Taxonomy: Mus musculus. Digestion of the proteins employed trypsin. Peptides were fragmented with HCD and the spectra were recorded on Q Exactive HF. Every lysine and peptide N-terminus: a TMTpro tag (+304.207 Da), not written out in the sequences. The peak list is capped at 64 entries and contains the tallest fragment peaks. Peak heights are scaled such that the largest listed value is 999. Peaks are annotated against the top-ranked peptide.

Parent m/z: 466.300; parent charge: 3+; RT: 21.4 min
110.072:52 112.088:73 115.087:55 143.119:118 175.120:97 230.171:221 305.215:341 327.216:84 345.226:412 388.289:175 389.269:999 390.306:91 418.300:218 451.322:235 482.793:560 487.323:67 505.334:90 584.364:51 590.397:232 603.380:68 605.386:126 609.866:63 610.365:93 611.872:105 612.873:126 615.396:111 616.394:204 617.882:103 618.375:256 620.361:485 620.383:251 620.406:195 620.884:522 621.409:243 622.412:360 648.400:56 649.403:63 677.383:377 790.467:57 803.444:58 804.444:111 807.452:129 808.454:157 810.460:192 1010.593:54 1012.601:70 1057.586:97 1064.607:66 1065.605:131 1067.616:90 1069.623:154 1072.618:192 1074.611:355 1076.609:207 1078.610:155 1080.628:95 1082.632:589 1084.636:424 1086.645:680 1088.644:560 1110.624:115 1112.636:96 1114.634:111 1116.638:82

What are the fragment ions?
451.32 -> y1 +K, 389.27 -> y4(2+) +GIR, 418.30 -> b1 +L, 505.33 -> b2 +S, 620.36 -> b3 +D, 677.38 -> b4 +G, 790.47 -> b5 +I, 590.40 -> y2-NH3, 487.32 -> b2-H2O, 390.31 -> a1, 327.22 -> GIR internal, 112.09 -> immonium R-NH3, 305.22 -> tag ion

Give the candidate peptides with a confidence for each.
- LSDGIRK 0.98